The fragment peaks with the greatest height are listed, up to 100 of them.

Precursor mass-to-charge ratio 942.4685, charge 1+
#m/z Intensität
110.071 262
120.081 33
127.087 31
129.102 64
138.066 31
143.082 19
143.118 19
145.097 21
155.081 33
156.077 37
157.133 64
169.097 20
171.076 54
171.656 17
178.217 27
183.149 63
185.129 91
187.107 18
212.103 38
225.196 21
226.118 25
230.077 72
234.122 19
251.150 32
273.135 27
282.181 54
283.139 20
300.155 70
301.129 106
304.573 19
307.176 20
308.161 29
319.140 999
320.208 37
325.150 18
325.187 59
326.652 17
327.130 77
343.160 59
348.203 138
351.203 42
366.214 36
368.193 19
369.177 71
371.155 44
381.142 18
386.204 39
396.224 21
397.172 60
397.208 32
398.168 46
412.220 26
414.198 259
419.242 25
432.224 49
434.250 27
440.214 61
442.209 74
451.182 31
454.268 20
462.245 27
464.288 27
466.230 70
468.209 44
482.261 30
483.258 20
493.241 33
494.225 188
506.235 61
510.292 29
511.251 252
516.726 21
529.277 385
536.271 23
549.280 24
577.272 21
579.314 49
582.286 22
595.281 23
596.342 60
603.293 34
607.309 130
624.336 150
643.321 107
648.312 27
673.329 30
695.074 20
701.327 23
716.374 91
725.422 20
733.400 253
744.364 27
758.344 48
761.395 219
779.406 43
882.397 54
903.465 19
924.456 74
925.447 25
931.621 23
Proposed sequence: AIDNPLHY - 99%
Modifications: none
Calculated mass: 941.4607 Da
Precursor error: +0.6 ppm
Cleavages seen: 6 of 7
Source protein: CCR4-NOT transcription complex subunit 1 (CNOT1, A5YKK6)
Measured neutral mass: 941.461 Da
Annotation: 110.071 [immonium H] | 157.133 [a2] | 185.129 [b2] | 212.103 [internal-NP] | 230.077 [internal-DN] | 251.150 [internal-LH] | 300.155 [b3] | 301.129 [y2-H2O] | 319.140 [y2] | 325.187 [internal-NPL] | 327.130 [internal-DNP] | 343.160 [internal-IDN] | 348.203 [internal-PLH] | 386.204 [a4] | 397.172 [b4-NH3] | 414.198 [b4] | 432.224 [y3] | 440.214 [internal-IDNP] | 462.245 [internal-NPLH] | 483.258 [a5] | 493.241 [b5-H2O] | 494.225 [b5-NH3] | 511.251 [b5] | 529.277 [y4] | 596.342 [a6] | 607.309 [b6-NH3] | 624.336 [b6] | 643.321 [y5] | 733.400 [a7] | 744.364 [b7-NH3] | 758.344 [y6] | 761.395 [b7] | 924.456 [precursor-H2O] | 925.447 [precursor-NH3]

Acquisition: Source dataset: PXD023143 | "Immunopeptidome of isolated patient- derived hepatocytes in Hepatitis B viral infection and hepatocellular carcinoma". Organism of origin: Homo sapiens. Sample details: extract: HLA-I bound peptides (immunoprecipitation). The peptides were not produced by a protease digestion step. Mass spectrometer: Orbitrap Fusion Lumos. Fragmentation method: HCD.